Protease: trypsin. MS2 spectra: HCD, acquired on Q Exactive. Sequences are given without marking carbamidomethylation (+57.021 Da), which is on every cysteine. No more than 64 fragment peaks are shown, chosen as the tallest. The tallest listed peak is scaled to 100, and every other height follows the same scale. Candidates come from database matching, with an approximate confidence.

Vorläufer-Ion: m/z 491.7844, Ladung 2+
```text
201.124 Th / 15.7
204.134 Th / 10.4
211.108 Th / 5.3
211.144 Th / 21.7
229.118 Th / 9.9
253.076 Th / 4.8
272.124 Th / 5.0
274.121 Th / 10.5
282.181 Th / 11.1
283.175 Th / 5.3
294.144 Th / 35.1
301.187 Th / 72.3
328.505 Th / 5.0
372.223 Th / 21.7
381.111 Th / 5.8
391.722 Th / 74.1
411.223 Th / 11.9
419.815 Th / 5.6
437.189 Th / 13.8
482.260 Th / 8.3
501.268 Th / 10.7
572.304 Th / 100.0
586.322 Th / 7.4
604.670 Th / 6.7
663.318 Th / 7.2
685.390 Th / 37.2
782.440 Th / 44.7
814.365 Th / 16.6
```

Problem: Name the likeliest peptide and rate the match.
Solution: SLPIAEAPGK
Posterior probability: 99%

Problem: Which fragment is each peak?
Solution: y2 204.134, y3 301.187, y4 372.223, y5 501.268, y6 572.304, y7 685.390, y8 782.440, y8^2 391.722, b2 201.124, y3-18 283.175, int(LP) 211.144, int(AEA) 272.124, int(PIA) 282.181, int(PIAE) 411.223, int(PIAEA) 482.260

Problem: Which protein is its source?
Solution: Protein transport protein Sec24C (SEC24C, P53992), residues 645 to 654.

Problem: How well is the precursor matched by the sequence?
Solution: A theoretical m/z of 491.7820 puts the error at +4.8 ppm.

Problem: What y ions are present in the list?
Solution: y2, y3, y4, y5, y6, y7 and y8.

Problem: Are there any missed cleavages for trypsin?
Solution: It has none.